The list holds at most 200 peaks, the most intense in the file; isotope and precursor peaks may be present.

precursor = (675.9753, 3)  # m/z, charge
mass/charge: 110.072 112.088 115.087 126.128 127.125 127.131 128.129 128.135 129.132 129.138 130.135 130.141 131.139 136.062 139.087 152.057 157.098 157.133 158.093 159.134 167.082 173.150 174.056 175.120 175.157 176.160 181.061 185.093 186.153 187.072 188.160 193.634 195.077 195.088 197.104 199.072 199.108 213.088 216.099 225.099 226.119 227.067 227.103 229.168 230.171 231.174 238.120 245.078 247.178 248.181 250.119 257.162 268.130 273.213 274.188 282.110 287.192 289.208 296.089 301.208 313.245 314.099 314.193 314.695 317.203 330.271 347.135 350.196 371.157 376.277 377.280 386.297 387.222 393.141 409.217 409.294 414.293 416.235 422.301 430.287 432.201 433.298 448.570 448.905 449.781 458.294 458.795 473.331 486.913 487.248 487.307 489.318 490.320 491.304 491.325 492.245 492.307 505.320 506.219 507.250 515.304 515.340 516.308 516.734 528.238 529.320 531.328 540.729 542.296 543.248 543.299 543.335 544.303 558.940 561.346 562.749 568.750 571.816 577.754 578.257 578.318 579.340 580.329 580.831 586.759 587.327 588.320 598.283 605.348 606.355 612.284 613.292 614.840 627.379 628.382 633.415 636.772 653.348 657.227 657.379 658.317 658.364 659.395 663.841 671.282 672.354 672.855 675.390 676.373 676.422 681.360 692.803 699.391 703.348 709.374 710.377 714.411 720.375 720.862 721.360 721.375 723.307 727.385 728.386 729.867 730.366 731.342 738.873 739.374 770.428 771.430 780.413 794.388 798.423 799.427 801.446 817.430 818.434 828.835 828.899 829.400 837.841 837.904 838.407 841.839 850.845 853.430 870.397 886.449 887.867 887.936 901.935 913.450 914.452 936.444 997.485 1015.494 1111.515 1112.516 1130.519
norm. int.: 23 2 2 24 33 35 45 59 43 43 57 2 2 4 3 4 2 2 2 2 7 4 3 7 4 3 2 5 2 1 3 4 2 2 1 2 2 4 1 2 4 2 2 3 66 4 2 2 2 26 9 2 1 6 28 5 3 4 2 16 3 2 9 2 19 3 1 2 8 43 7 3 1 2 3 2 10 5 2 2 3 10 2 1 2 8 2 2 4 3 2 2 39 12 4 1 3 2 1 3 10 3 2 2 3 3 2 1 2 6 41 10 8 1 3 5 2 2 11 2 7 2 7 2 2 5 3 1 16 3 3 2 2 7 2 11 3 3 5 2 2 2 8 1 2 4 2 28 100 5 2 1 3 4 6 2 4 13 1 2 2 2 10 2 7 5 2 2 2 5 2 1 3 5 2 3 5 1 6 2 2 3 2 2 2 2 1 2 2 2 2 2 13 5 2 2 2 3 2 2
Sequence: [+229.1629]-SPEPSADES[+79.9663]PDNDK[+229.1629] [confident, 99%]
Modifications: a TMT 6/10/11-plex tag on the N-terminus, phosphorylation on S9 and a TMT 6/10/11-plex tag on K14; Elemental formula: C75[13C]8H131N18[15N]2O36P; Monoisotopic mass: 2024.8982 Da; Error: +2.9 ppm; Intensity explained: 49%; Organism: Mus musculus; Measured neutral mass: 2024.904 Da
What each peak is: 126.128: tag reporter, 127.125: tag reporter, 127.131: tag reporter, 128.129: tag reporter, 128.135: tag reporter, 129.132: tag reporter, 129.138: tag reporter, 130.135: tag reporter, 130.141: tag reporter, 131.139: tag reporter, 230.171: intact tag, 231.174: intact tag+i, 289.208: a1, 317.203: b1, 371.157: int. PSAD, 376.277: y1, 377.280: y1+i, 409.217: y5^2, 491.304: y2, 492.307: y2+i, 515.304: a3, 516.308: a3+i, 543.299: b3, 544.303: b3+i, 588.320: y3-NH3, 605.348: y3, 606.355: y3+i, 699.391: a5, 703.348: y4-NH3, 709.374: b5-H2O, 710.377: b5-H2O+i, 720.375: y4, 721.375: y4+i, 727.385: b5, 728.386: b5+i, 770.428: a6, 771.430: a6+i, 780.413: b6-H2O, 798.423: b6, 799.427: b6+i, 817.430: y5, 818.434: y5+i, 886.449: y6-H3PO4, 913.450: b7, 914.452: b7+i, 1015.494: y7-H3PO4, 1111.515: b9-H3PO4, 1112.516: b9-H3PO4+i, 1130.519: y8-H3PO4

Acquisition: The sample was prepared from Mus musculus. The sample: strain: C57BL/6J; material: pancreatic islets.